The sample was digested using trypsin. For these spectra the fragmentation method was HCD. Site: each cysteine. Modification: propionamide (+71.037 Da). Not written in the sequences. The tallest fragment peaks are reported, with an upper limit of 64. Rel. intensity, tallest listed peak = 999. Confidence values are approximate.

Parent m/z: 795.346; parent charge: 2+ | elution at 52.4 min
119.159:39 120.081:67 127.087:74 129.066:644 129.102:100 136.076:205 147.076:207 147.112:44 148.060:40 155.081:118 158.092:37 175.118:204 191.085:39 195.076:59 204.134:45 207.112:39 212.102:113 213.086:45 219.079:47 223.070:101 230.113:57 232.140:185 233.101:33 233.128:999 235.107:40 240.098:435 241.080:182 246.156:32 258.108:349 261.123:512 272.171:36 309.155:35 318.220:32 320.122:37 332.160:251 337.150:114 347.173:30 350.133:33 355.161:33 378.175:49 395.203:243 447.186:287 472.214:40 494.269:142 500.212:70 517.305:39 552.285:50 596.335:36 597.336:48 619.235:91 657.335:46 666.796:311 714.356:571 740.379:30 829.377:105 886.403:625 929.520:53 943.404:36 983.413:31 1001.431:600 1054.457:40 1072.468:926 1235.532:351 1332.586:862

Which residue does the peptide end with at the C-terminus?
Arginine, R.

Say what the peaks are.
175.118 = y1, 232.140 = y2, 395.203 = y3, 494.269 = y4, 657.335 = y5, 714.356 = y6, 829.377 = y7, 886.403 = y8, 1001.431 = y9, 1072.468 = y10, 1235.532 = y11, 1332.586 = y12, 666.796 = y12^2, 258.108 = b2, 355.161 = b3, 158.092 = y1-NH3, 378.175 = y3-NH3, 983.413 = y9-H2O, 1054.457 = y10-H2O, 240.098 = b2-H2O, 241.080 = b2-NH3, 337.150 = b3-H2O, 500.212 = b4-H2O, 230.113 = a2, 207.112 = int YA-CO, 233.128 = int PY-CO, 235.107 = int YA, 261.123 = int PY, 332.160 = int PYA, 350.133 = int YAD, 447.186 = int PYAD, 619.235 = int PYADGD, 136.076 = Imm-Y

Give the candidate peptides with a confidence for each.
EQPYADGDGYVYGR
Reliability: confident

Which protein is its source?
cystathionine gamma-lyase (PANT1444_LOCUS1743, A0A7S0HCV2, Phaeocystis antarctica), residues 93 to 106.

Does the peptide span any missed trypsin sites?
None.

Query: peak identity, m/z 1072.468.
Ion: y10. m/z: 1072.468. Corresponds to the last 10 residues (ADGDGYVYGR), charge 1+.

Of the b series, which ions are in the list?
b2 and b3.